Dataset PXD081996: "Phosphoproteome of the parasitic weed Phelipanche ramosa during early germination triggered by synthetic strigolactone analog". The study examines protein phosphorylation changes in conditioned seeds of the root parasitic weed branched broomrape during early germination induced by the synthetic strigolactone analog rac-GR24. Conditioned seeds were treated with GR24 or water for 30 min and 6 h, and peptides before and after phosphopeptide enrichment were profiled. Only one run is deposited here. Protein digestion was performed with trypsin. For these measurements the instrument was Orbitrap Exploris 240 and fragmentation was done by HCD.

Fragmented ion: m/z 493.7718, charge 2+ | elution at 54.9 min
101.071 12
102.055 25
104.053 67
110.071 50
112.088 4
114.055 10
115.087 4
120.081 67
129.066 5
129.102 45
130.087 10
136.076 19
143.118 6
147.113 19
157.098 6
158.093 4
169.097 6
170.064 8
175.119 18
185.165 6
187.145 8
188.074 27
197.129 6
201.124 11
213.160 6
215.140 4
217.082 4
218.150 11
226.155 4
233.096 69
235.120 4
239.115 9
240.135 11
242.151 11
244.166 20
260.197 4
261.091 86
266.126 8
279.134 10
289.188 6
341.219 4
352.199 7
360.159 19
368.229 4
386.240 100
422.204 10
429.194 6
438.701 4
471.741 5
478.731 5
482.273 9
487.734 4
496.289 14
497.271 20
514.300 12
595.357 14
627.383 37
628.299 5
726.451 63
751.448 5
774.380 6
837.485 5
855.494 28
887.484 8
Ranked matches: {"MEVLQPAAK": "99%"}
Modified residues: none
Molecular formula: C43H75N11O13S
Calculated monoisotopic mass: 985.5267 Da
Error: +2.4 ppm
Backbone bonds with an ion: 8 of 8
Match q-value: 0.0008
Order not shown by the fragments: none
Fragment annotation:
386.240 y4
261.091 b2
233.096 a2
104.053 immonium M
726.451 y7
129.102 y1-H2O
627.383 y6
855.494 y8
102.055 immonium E
497.271 y5-NH3
147.113 y1
360.159 b3
101.071 immonium Q
514.300 y5
201.124 y2-NH3
240.135 internal-PAA
242.151 internal-LQ
218.150 y2
130.087 y1-NH3
169.097 internal-PA
289.188 y3
213.160 internal-VL
185.165 internal-VL-CO
837.485 y8-H2O
341.219 internal-VLQ
368.229 y4-H2O